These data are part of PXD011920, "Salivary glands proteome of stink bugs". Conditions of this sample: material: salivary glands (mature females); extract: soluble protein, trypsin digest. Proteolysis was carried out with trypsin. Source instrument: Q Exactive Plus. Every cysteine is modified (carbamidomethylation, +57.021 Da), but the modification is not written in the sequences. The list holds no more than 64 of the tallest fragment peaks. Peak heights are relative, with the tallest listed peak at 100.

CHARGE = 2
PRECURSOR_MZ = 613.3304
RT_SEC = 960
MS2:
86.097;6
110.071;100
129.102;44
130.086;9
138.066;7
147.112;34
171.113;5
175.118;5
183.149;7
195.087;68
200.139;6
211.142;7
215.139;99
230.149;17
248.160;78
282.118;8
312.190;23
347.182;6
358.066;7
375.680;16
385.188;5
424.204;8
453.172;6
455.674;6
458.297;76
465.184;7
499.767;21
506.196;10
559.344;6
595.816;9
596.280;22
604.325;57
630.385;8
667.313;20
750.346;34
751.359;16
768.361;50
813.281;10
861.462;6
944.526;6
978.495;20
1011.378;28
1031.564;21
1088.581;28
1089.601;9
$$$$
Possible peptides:
* HGSSNIATPITK - 99%
Modifications: none
Molecular formula: C52H88N16O18
Calculated mass: 1224.6463 Da
Precursor error: -0.0 ppm
Share of listed intensity explained: 84%
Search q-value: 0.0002
Stretches of unproven order: S4-I6, P9-I10
Fragment annotation:
L/I immonium: 86.097
H immonium: 110.071
y1-H2O: 129.102
y1-NH3: 130.086
y1: 147.112
internal PI-CO: 183.149
b2: 195.087
internal PI: 211.142
internal IT: 215.139
y2-H2O: 230.149
y2: 248.160
b3: 282.118
internal TPI: 312.190
b8-H2O++: 375.680
b9-H2O++: 424.204
y4: 458.297
b5-H2O: 465.184
y5: 559.344
b6: 596.280
precursor-H2O++: 604.325
y6: 630.385
b7: 667.313
b8-H2O: 750.346
b8: 768.361
y9: 944.526
b10: 978.495
y10: 1031.564
y11: 1088.581